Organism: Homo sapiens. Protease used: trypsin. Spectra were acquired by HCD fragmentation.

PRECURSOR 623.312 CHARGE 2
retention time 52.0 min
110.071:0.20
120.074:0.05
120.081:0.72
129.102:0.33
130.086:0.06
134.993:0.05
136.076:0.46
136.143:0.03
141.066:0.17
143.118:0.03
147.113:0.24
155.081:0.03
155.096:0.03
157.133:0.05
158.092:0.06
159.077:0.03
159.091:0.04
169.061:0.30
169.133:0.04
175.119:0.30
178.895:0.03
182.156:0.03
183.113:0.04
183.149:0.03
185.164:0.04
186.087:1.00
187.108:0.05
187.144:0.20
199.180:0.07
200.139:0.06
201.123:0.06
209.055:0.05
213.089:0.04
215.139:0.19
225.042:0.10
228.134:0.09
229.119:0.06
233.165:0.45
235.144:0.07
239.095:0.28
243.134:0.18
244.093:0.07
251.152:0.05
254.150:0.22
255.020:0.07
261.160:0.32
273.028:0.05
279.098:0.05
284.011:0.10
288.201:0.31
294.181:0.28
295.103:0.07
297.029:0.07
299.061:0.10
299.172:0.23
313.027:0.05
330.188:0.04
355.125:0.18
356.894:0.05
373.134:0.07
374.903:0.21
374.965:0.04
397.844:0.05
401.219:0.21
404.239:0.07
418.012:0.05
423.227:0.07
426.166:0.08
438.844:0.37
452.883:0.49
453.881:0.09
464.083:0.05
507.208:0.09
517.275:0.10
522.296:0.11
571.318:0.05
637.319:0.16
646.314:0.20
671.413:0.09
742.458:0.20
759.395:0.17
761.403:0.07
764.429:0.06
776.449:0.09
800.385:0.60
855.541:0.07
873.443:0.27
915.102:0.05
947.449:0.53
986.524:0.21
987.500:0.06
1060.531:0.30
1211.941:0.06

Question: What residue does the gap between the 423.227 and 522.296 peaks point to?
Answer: Taking the difference yields 99.069, in agreement with valine (V), residue mass 99.068.

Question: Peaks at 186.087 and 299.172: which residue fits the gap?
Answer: Difference 113.085, in line with leucine or isoleucine (L/I) (residue mass 113.084).

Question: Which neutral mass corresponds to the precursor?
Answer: It comes to 1244.609 Da, via (m/z − 1.00728) × 2.

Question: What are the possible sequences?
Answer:
1) ANLFYDVQ[Deamidated]FK	0.99

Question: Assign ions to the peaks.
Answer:
  147.113 y1
  294.181 y2
  423.227 y3
  522.296 y4
  637.319 y5
  800.385 y6
  947.449 y7
  1060.531 y8
  186.087 b2
  299.172 b3
  129.102 y1-H2O
  130.086 y1-NH3
  169.061 b2-NH3
  158.092 a2
  426.166 internal FYD
  507.208 internal YDVQ[Deamidated]
  120.081 F immonium
  136.076 Y immonium